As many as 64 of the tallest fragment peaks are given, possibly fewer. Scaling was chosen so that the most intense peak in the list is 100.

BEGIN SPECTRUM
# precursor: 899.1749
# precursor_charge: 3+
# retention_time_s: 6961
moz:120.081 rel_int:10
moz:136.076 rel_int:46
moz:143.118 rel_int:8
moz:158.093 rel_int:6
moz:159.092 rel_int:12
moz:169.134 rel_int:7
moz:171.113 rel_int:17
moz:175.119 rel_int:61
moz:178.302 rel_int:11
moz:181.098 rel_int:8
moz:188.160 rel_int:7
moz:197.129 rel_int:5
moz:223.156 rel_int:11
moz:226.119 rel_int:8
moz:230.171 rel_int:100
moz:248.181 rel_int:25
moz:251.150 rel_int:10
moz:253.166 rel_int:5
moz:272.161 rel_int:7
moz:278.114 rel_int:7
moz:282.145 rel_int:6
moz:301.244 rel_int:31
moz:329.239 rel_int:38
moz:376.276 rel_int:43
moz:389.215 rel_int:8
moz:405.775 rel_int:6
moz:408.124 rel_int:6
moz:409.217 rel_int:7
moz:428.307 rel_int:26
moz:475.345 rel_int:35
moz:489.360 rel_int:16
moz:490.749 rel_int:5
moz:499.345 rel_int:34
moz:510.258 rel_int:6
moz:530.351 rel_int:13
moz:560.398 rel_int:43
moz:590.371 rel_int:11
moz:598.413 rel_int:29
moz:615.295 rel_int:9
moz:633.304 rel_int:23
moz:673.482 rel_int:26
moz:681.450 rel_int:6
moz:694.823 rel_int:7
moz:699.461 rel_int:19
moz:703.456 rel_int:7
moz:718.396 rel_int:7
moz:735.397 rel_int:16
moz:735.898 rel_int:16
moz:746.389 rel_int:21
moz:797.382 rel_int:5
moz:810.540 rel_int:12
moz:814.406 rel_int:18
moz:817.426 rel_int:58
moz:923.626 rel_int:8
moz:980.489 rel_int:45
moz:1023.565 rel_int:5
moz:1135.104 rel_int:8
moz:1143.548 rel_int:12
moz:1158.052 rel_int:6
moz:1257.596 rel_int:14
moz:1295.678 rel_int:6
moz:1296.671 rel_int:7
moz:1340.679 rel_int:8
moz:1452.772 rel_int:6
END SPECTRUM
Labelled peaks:
175.119	y(1)
389.215	y(3)
814.406	y(7)
735.397	y(12)²⁺
329.239	b(1)
428.307	b(2)
499.345	b(3)
598.413	b(4)
699.461	b(5)
158.093	y(1)-NH3
797.382	y(7)-NH3
1452.772	y(12)-NH3
681.450	b(5)-H2O
301.244	a(1)
272.161	int. AVT
159.092	imm(W)
230.171	tag ion
735.898	y(12)²⁺ iso1
Proposed sequence: [TMT6plex]-VVAVTPTTLDLSWLRPQAEVDR [0.90]
Mods: a TMT 6/10/11-plex tag on the N-terminus | Elemental formula: C118[13C]4H200N31[15N]O36 | Calculated mass: 2694.4908 Da | Error: +4.5 ppm

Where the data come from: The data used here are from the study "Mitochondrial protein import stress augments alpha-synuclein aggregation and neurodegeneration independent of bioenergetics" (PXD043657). The material is from Mus musculus. Proteins were proteolysed with trypsin. These spectra were measured on Orbitrap Fusion Lumos.